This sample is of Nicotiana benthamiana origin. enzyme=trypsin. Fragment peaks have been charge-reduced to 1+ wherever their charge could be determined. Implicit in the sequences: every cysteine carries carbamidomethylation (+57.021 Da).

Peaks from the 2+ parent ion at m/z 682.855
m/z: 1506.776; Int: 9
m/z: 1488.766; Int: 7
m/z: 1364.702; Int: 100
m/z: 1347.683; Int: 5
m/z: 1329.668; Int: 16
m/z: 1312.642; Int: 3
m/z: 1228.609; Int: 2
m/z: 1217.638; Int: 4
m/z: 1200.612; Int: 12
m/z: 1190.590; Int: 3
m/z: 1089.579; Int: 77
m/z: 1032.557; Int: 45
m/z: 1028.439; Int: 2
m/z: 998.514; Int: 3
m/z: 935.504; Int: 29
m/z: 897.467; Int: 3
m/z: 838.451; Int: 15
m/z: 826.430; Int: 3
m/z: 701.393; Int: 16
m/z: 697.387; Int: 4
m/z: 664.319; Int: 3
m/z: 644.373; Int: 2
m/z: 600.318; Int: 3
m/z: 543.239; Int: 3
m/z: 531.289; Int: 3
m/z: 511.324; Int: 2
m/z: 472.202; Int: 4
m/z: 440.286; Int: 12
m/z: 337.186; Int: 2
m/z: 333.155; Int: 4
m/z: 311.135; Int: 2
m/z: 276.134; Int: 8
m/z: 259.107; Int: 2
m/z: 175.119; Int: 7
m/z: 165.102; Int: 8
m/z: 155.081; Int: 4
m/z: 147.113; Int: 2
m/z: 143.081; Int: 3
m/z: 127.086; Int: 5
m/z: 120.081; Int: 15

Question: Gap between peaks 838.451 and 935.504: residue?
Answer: Spacing 97.053 -> proline (P), residue mass 97.053.

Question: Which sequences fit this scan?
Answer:
  FQGPPHGIQVER: very high

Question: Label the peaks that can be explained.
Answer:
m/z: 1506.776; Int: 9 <none>
m/z: 1488.766; Int: 7 <none>
m/z: 1364.702; Int: 100 <precursor>
m/z: 1347.683; Int: 5 <none>
m/z: 1329.668; Int: 16 <none>
m/z: 1312.642; Int: 3 <none>
m/z: 1228.609; Int: 2 <none>
m/z: 1217.638; Int: 4 <y11>
m/z: 1200.612; Int: 12 <y11-NH3>
m/z: 1190.590; Int: 3 <b11>
m/z: 1089.579; Int: 77 <y10>
m/z: 1032.557; Int: 45 <y9>
m/z: 1028.439; Int: 2 <none>
m/z: 998.514; Int: 3 <none>
m/z: 935.504; Int: 29 <y8>
m/z: 897.467; Int: 3 <none>
m/z: 838.451; Int: 15 <y7>
m/z: 826.430; Int: 3 <none>
m/z: 701.393; Int: 16 <y6>
m/z: 697.387; Int: 4 <none>
m/z: 664.319; Int: 3 <b6>
m/z: 644.373; Int: 2 <y5>
m/z: 600.318; Int: 3 <y11-H2O 2+>
m/z: 543.239; Int: 3 <none>
m/z: 531.289; Int: 3 <y4>
m/z: 511.324; Int: 2 <none>
m/z: 472.202; Int: 4 <none>
m/z: 440.286; Int: 12 <none>
m/z: 337.186; Int: 2 <none>
m/z: 333.155; Int: 4 <b3>
m/z: 311.135; Int: 2 <none>
m/z: 276.134; Int: 8 <b2>
m/z: 259.107; Int: 2 <b2-NH3>
m/z: 175.119; Int: 7 <y1>
m/z: 165.102; Int: 8 <none>
m/z: 155.081; Int: 4 <internal GP>
m/z: 147.113; Int: 2 <none>
m/z: 143.081; Int: 3 <none>
m/z: 127.086; Int: 5 <internal GP-CO>
m/z: 120.081; Int: 15 <F immonium>